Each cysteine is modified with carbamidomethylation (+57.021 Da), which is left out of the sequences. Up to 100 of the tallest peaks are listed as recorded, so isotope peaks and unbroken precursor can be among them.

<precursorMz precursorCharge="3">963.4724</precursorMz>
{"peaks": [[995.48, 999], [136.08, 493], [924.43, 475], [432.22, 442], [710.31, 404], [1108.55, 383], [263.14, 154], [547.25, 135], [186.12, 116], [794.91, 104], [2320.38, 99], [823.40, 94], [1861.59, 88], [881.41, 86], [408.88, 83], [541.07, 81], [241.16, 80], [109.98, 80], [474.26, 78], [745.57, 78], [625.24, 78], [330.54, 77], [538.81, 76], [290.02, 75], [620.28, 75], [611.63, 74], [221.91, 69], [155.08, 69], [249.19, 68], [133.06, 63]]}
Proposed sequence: AGSYGTPGLAITDIGNEYIATIYDQER
Match probability: 0.90
Elemental formula: C127H194N32O45
Calculated monoisotopic mass: 2887.3876 Da
Precursor error: +2.7 ppm
Backbone bonds with an ion: 7 of 26
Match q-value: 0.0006
From protein: Uncharacterized protein (Tb11.01.0840, Q384B8)
Location: 134-160
Protein's organism: Trypanosoma brucei
Measured neutral mass: 2887.395 Da
Order not fixed by the main ion series: A1-Y18, Q25-R27
Peak assignments:
y3 +QER: 432.22
y4 +D: 547.25
y5 +Y: 710.31
y6 +I: 823.40
y7 +T: 924.43
y8 +A: 995.48
y9 +I: 1108.55
internal PG: 155.08
imm Y: 136.08

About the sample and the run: The biological source of the sample is Trypanosoma brucei. Sample details: material: cells; time: bloodstream form. The proteins had been digested by trypsin. What were the spectra measured on? Q Exactive. Fragment m/z values are singly charged equivalents where a charge could be assigned, and as recorded otherwise.